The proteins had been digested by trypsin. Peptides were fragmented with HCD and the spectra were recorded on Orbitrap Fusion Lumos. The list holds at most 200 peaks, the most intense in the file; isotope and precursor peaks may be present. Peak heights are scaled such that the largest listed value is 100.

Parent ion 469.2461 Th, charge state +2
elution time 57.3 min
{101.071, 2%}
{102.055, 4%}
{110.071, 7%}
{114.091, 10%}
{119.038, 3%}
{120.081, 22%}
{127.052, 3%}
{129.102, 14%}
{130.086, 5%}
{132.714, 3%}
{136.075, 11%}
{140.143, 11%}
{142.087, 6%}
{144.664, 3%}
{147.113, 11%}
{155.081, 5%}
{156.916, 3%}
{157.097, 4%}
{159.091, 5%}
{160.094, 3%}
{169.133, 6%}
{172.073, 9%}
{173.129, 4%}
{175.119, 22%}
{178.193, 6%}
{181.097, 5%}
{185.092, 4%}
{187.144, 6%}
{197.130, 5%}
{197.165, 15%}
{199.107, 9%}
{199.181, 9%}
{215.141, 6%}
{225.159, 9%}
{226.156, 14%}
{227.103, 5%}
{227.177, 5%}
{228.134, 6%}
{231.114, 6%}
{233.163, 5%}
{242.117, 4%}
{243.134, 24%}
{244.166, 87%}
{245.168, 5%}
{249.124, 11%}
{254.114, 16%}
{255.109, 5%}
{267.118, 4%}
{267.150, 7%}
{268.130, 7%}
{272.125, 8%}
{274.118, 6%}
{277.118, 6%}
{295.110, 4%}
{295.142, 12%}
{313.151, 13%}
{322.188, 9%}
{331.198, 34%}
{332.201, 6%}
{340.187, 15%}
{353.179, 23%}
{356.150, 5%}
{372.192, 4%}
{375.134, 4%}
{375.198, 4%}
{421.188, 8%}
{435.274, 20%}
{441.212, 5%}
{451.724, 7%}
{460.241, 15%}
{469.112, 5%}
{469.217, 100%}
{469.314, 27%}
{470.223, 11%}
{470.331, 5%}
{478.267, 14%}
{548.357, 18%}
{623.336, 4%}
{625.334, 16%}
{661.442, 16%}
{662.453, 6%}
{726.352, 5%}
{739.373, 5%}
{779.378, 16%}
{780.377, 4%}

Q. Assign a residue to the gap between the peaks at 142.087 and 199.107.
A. Gap: 57.020 | Match: glycine (G) | Residue mass: 57.021

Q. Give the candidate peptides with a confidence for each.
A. (fo)-LGNFFSPK [0.90]

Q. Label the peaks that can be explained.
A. 114.091 [a1], 120.081 [imm F], 129.102 [y1-H2O], 130.086 [y1-NH3], 142.087 [b1], 147.113 [y1], 181.097 [b2-H2O], 199.107 [b2], 226.156 [y2-H2O], 244.166 [y2], 245.168 [y2 iso1], 295.142 [b3-H2O], 313.151 [b3], 331.198 [y3], 332.201 [y3 iso1], 460.241 [precursor-H2O(2+)], 478.267 [y4], 625.334 [y5], 739.373 [y6], 779.378 [y7-NH3], 780.377 [y7-NH3 iso1]

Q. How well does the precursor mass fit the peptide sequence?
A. From the calculated m/z, 469.2425, an error of +7.6 ppm follows.

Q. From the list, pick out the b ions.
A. b1, b2 and b3.

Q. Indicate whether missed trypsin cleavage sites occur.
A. None were missed.